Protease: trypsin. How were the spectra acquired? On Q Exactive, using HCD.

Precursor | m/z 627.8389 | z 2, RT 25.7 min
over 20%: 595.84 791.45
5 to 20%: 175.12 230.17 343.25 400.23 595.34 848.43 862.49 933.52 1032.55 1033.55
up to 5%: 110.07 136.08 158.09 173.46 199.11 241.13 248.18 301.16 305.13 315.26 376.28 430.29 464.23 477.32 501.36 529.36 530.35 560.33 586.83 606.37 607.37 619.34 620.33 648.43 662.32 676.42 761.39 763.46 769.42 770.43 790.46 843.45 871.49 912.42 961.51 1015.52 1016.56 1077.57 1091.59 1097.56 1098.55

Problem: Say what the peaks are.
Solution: y1 +R 175.12 | y4 +AAM[Oxidation] 464.23 | y8 912.42 | b1 +[TMT6plex]-L 343.25 | b2 +S 430.29 | b3 +V 529.36 | b4 +F 676.42 | b5 +D 791.45 | b6 +A 862.49 | b7 +A 933.52 | y1-NH3 158.09 | y2-NH3 305.13 | y4-CH4SO 400.23 | y6-CH4SO 662.32 | y7-CH4SO 761.39 | y8-CH4SO 848.43 | b8-CH4SO 1016.56 | a1 315.26 | a3 501.36 | a4 648.43 | a5 763.46 | precursor-CH4SO++ 595.84 | cleaved tag 230.17

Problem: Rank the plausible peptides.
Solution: [TMT6plex]-LSVFDAAM[Oxidation]R
Confidence in the match: 0.99

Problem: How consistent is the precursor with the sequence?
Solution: m/z (calc) = 627.8393; error = -0.7 ppm.

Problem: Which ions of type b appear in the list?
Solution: b1, b2, b3, b4, b5, b6 and b7.

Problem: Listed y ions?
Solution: y1, y4 and y8.

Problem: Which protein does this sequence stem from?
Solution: Aconitate hydratase 3, mitochondrial (ACO3, Q9SIB9), residues 847 to 855 (shared; other genes: 2).